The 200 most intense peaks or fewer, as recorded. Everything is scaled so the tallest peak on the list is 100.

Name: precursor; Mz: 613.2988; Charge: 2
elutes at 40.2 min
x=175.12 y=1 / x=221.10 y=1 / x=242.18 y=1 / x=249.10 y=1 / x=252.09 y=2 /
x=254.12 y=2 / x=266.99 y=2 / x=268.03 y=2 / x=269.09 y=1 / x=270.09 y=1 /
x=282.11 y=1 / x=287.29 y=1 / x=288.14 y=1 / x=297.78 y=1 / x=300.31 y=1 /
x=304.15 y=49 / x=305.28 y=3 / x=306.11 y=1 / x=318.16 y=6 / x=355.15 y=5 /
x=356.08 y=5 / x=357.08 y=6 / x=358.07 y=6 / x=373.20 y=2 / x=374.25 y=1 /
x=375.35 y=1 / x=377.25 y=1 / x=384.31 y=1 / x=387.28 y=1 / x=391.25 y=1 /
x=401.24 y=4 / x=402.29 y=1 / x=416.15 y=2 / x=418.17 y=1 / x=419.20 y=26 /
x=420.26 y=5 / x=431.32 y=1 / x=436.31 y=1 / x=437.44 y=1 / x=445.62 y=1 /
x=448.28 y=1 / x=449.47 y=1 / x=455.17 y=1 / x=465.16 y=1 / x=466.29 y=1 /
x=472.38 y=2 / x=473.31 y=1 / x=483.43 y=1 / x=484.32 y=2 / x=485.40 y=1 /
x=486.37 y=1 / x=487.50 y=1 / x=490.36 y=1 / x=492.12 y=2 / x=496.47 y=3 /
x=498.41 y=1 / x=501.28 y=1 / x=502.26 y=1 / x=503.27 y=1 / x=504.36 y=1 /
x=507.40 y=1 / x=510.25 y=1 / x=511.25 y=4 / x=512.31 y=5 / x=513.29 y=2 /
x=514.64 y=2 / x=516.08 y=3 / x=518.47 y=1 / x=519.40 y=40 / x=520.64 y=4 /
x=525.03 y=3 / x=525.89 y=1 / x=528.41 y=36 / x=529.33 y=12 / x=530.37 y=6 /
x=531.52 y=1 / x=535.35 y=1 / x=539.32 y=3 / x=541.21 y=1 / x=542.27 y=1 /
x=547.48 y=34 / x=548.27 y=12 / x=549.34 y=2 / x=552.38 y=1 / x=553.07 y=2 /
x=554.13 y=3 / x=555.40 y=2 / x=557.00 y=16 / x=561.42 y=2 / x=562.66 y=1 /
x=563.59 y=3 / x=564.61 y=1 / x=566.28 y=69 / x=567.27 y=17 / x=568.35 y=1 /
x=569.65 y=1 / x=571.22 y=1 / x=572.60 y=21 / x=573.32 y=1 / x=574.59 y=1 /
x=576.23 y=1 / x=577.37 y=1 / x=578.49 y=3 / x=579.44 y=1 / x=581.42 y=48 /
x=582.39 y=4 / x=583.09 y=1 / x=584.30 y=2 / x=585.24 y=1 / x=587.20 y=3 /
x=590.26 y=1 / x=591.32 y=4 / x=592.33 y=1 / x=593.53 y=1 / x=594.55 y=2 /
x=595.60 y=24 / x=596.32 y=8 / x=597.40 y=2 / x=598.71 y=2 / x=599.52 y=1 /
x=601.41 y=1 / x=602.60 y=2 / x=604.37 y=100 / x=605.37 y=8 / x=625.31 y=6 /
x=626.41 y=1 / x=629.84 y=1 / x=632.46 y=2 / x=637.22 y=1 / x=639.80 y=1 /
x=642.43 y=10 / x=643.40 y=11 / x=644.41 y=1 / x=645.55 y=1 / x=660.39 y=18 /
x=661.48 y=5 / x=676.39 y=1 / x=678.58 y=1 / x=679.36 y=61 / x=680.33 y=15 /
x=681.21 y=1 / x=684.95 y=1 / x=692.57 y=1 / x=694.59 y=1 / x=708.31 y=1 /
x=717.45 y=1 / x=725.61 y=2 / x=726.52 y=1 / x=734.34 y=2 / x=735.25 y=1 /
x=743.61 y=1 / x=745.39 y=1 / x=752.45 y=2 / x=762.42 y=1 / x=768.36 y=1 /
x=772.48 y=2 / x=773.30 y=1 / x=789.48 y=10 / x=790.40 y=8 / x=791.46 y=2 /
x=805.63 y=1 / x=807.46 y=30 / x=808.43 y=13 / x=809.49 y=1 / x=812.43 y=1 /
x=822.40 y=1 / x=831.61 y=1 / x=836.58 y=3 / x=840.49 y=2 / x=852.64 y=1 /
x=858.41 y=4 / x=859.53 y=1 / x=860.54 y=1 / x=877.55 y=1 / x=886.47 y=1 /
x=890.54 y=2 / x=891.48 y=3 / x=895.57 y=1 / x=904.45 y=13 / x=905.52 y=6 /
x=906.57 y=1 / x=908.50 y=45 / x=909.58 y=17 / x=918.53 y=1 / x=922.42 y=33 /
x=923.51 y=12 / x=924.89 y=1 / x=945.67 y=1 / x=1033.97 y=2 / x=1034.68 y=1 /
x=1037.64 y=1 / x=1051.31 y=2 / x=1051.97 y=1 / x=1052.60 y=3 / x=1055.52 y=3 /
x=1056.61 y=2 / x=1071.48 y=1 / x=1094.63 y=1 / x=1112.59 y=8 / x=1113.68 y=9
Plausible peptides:
* IGM(ox)TQIFDER - 0.99
Chemical formula: C52H84N14O18S
Precursor error: +1.8 ppm
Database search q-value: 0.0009
Precursor neutral mass: 1224.583 Da
Order taken from the database: F7-D8, E9-R10
Peak labels:
- 304.15: y2 +ER
- 566.28: y4 +FD
- 679.36: y5 +I
- 807.46: y6 +Q
- 908.50: y7 +T
- 1055.52: y8 +M(ox)
- 528.41: y8^2+
- 1112.59: y9 +G
- 557.00: y9^2+
- 318.16: b3 +IGM(ox)
- 660.39: b6 +TQI
- 922.42: b8 +FD
- 891.48: y7-NH3
- 642.43: b6-H2O
- 643.40: b6-NH3
- 904.45: b8-H2O
- 419.20: y3 or b4
- 789.48: b7-H2O or y6-H2O
- 604.37: prec-H2O^2+
- 567.27: y4 M+1
- 644.41: b6-NH3 M+1
- 680.33: y5 M+1
- 808.43: y6 M+1
- 909.58: y7 M+1
- 923.51: b8 M+1
- 1056.61: y8 M+1

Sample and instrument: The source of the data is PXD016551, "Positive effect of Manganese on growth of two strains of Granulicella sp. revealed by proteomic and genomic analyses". The specimen is from Granulicella sp. Sample conditions: strain: WH15; genome: CP042596; material: cells (cytosolic protein extract); time: day 4 of growth; medium: PSYL5 medium. Proteolytic enzyme: trypsin. MS/MS on LTQ Orbitrap Velos, fragmentation by CID. Low-resolution MS/MS; allow 0.5 m/z on fragment masses.